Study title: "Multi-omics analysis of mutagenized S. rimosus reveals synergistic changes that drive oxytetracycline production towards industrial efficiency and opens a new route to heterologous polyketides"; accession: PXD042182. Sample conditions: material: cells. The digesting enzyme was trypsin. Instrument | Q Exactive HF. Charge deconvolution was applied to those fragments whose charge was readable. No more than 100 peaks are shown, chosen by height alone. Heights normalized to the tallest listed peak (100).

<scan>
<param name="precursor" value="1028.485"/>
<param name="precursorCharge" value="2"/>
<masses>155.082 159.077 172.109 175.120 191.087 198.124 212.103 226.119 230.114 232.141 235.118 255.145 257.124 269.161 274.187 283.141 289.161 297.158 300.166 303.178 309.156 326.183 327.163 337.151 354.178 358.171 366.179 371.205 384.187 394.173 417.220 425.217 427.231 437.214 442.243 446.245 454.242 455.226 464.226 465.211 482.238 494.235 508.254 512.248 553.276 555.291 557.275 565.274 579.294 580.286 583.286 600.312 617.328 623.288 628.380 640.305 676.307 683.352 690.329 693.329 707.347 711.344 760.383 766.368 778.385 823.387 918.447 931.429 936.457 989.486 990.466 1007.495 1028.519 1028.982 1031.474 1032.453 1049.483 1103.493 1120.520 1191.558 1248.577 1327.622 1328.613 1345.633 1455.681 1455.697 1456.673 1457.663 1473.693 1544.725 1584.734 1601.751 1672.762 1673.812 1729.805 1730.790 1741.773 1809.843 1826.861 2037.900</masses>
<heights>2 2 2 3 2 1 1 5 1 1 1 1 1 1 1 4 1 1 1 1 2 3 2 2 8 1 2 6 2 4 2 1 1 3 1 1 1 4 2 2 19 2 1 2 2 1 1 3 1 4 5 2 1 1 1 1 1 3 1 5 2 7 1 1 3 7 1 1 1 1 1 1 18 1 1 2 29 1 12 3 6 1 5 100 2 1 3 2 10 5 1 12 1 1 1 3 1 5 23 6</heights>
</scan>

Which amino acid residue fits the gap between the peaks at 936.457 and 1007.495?
Subtraction gives 71.038, which matches the residue mass of alanine (A) (71.037).

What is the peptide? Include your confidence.
TGAPGAGAQPGAAPEGWYQNR
Confidence: 99%
Next best: n/a

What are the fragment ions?
175.12 is y(1), 289.16 is y(2), 417.22 is y(3), 580.29 is y(4), 766.37 is y(5), 823.39 is y(6), 1049.48 is y(8), 1120.52 is y(9), 1191.56 is y(10), 1248.58 is y(11), 1345.63 is y(12), 1473.69 is y(13), 1544.73 is y(14), 1601.75 is y(15), 1729.81 is y(17), 1826.86 is y(18), 159.08 is b(2), 230.11 is b(3), 327.16 is b(4), 384.19 is b(5), 455.23 is b(6), 512.25 is b(7), 583.29 is b(8), 711.34 is b(9), 936.46 is b(12), 1007.50 is b(13), 1031.47 is y(8)-H2O, 1032.45 is y(8)-NH3, 1103.49 is y(9)-NH3, 1327.62 is y(12)-H2O, 1328.61 is y(12)-NH3, 1455.68 is y(13)-H2O, 1456.67 is y(13)-NH3, 1584.73 is y(15)-NH3, 1809.84 is y(18)-NH3, 212.10 is b(3)-H2O, 309.16 is b(4)-H2O, 366.18 is b(5)-H2O, 437.21 is b(6)-H2O, 494.24 is b(7)-H2O, 565.27 is b(8)-H2O, 693.33 is b(9)-H2O, 918.45 is b(12)-H2O, 989.49 is b(13)-H2O, 990.47 is b(13)-NH3, 427.23 is a(6), 555.29 is a(8), 683.35 is a(9), 155.08 is PG internal, 198.12 is QP-CO internal, 226.12 is QP internal, 257.12 is GAQ internal, 283.14 is QPG internal, 297.16 is AQP internal, 354.18 is GAQP internal, 482.24 is PGAGAQ internal

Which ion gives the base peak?
Peak m/z 1345.633 -> y(12): the last 12 residues (PGAAPEGWYQNR), charge 1+.

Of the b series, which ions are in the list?
b2, b3, b4, b5, b6, b7, b8, b9, b12 and b13.